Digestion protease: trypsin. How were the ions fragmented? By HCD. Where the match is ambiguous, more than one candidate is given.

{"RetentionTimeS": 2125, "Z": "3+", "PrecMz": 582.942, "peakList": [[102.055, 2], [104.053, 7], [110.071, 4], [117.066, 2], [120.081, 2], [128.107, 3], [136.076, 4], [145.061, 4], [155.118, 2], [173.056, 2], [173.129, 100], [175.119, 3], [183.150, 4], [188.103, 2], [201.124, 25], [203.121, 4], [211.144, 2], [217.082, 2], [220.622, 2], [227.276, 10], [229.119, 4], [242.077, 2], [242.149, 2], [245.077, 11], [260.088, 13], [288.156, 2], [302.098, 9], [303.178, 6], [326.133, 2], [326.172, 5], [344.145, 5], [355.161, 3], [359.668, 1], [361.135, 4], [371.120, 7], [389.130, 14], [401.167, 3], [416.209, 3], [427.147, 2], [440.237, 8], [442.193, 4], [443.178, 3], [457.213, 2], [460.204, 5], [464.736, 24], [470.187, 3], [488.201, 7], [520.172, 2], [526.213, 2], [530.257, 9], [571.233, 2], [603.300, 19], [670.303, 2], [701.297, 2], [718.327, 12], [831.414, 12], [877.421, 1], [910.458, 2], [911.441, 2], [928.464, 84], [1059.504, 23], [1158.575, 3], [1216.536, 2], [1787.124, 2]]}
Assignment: SLSGDEVMPLDYHAGR (prob. 99%)
Formula: C74H115N21O26S | Theoretical neutral mass: 1745.8043 Da | Matched intensity: 88% | Cleavages seen: 12 of 15 | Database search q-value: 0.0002 | Observed mass: 1745.804 Da | Specificity: one end was not made by the enzyme | Residues the ladder does not order: S1-L2, G4-D5, A14-G15
Peak annotations: 102.055 = imm. E | 104.053 = imm. M | 110.071 = imm. H | 117.066 = int(SG-CO) | 136.076 = imm. Y | 145.061 = int(SG) | 173.056 = int(GD) | 173.129 = a2 | 175.119 = y1 | 183.150 = int(PL-CO) | 201.124 = b2 | 211.144 = int(PL) | 217.082 = int(DE-CO) | 220.622 = y4^2 | 229.119 = int(EV) | 242.077 = int(SGD-H2O) | 245.077 = int(DE) | 260.088 = int(SGD) | 288.156 = b3 | 302.098 = int(GDE) | 303.178 = y3 | 326.133 = int(DEV-H2O) | 326.172 = int(PLD) | 344.145 = int(DEV) | 359.668 = y6^2 | 389.130 = int(SGDE) | 401.167 = int(GDEV) | 416.209 = y7^2 | 440.237 = y4 | 442.193 = b5-H2O | 457.213 = int(EVMP) | 460.204 = b5 | 464.736 = y8^2 | 530.257 = y9^2 | 571.233 = b6-H2O | 603.300 = y5 | 670.303 = b7-H2O | 701.297 = y6-NH3 | 718.327 = y6 | 831.414 = y7 | 910.458 = y8-H2O | 911.441 = y8-NH3 | 928.464 = y8 | 1059.504 = y9 | 1158.575 = y10